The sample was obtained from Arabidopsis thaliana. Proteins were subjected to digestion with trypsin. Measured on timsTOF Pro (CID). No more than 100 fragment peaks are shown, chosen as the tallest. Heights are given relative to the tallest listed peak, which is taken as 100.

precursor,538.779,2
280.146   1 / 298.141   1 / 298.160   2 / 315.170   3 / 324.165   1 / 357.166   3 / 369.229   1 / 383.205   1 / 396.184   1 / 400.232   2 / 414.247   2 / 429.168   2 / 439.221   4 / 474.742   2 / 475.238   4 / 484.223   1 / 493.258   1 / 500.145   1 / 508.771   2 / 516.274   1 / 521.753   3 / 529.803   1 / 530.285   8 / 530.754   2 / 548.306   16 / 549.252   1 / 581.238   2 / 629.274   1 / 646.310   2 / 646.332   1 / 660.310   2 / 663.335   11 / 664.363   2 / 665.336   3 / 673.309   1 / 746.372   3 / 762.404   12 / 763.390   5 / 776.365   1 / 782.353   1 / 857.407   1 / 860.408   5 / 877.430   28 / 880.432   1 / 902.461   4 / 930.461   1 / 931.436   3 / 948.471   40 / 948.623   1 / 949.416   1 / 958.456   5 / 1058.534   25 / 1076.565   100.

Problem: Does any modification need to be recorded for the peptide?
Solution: No modifications to list.

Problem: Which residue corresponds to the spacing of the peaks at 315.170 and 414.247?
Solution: The gap is 99.077, which matches valine (V), residue mass 99.068.

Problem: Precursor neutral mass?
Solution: (m/z − 1.00728) × 2 = 1075.543 Da.

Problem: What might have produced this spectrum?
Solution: KADVDMNKR
Confidence in the match: very high

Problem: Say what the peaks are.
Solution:
m/z 298.14: b3-NH3
m/z 315.17: b3
m/z 400.23: y3-NH3
m/z 414.25: b4
m/z 439.22: y7 2+
m/z 474.74: y8 2+
m/z 548.31: y4
m/z 646.31: y5-NH3
m/z 660.31: b6
m/z 663.34: y5
m/z 762.40: y6
m/z 860.41: y7-NH3
m/z 877.43: y7
m/z 902.46: b8
m/z 930.46: y8-H2O
m/z 931.44: y8-NH3
m/z 948.47: y8
m/z 1076.57: prec

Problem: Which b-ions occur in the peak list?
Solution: b3, b4, b6 and b8.

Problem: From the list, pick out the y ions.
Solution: y4, y5, y6, y7 and y8.

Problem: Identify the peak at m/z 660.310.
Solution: m/z 660.310 is labelled b6, which refers to the first 6 residues (KADVDM), charge 1+.